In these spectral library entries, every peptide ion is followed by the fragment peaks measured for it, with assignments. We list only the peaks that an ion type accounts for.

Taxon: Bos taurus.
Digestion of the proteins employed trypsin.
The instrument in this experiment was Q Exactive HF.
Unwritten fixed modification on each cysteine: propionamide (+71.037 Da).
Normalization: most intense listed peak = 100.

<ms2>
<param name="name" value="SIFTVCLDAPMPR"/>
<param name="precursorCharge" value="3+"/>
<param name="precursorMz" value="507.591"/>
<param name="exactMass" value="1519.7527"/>
<mz>120.081 173.128 175.118 201.123 250.636 255.145 272.171 403.213 431.225 500.264 530.293 571.300 686.329 704.335 799.406 973.460</mz>
<rel_int>43 100 13 26 23 17 15 8 10 66 13 38 32 9 9 17</rel_int>
<annotation>"Imm-F" "a2" "y1" "b2" "y4(2+)" "y2-NH3" "y2" "y3" "b4-H2O" "y4" "b5-H2O" "y5" "y6" "b6-H2O" "y7" "y8"</annotation>
</ms2>
Estimated confidence: 99%

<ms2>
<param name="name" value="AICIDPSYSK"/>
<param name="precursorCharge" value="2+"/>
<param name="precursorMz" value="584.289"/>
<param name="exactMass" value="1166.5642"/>
<mz>84.081 86.097 88.039 129.102 136.076 147.113 157.134 185.129 234.144 260.142 288.137 359.171 397.212 403.165 492.228 581.293 696.320 809.402</mz>
<rel_int>8 100 5 13 7 12 90 14 11 29 8 10 6 9 7 66 26 15</rel_int>
<annotation>"Imm-K-NH3" "Imm-L/I" "Imm-D" "y1-H2O" "Imm-Y" "y1" "a2" "b2" "y2" "IC-CO internal" "IC internal" "b3" "y3" "CID internal" "y8(2+)" "y5" "y6" "y7"</annotation>
</ms2>
Estimated confidence: 99%

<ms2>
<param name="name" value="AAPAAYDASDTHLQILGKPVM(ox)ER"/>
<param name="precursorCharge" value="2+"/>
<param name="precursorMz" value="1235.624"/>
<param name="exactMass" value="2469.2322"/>
<mz>175.119 240.134 311.171 382.205 518.226 583.317 647.318 768.435 832.432 881.519 905.981 945.519 994.596 1058.602 1122.664 1164.576 1165.086 1171.492 1186.662 1226.623 1227.111 1284.588 1299.741 1412.633 1525.738 1537.835 1739.911 1823.909</mz>
<rel_int>20 28 21 17 23 50 100 20 47 25 17 44 23 29 19 44 73 23 30 27 53 43 22 21 22 22 19 32</rel_int>
<annotation>"y1" "b3" "b4" "b5" "PAAYD internal" "y5-CH4SO" "y5" "y7-CH4SO" "y7" "y8-CH4SO" "y16(2+)" "y8" "y9-CH4SO" "y9" "y10-CH4SO" "y21(2+)" "y21(2+) isotope" "b12" "y10" "p-H2O(2+)" "p-NH3(2+)" "b13" "y11" "b14" "b15" "y13" "y15" "b18"</annotation>
</ms2>
Estimated confidence: 99%

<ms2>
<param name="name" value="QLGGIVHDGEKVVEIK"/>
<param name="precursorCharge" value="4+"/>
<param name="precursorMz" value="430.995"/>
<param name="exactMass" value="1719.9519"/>
<mz>129.102 130.087 147.113 214.155 225.123 228.134 260.197 327.201 338.183 344.199 371.229 389.240 418.234 426.491 426.742 451.266 488.309 493.941 494.744 508.782 550.333 558.793 577.313 587.372 626.852</mz>
<rel_int>100 26 54 16 20 21 74 16 13 13 18 16 14 14 17 43 42 28 17 15 18 15 54 20 38</rel_int>
<annotation>"y1-H2O" "y1-NH3" "y1" "a2" "b2-NH3" "LGG internal" "y2" "GGIV internal" "b4-H2O" "b7-H2O(2+)" "y3-H2O" "y3" "y11(3+)" "p-H2O(4+)" "p-NH3(4+)" "y8(2+)" "y4" "y14(3+)" "b10-H2O(2+)" "y9(2+)" "b6-H2O" "b11-H2O(2+)" "y10(2+)" "y5" "y11(2+)"</annotation>
</ms2>
Estimated confidence: 99%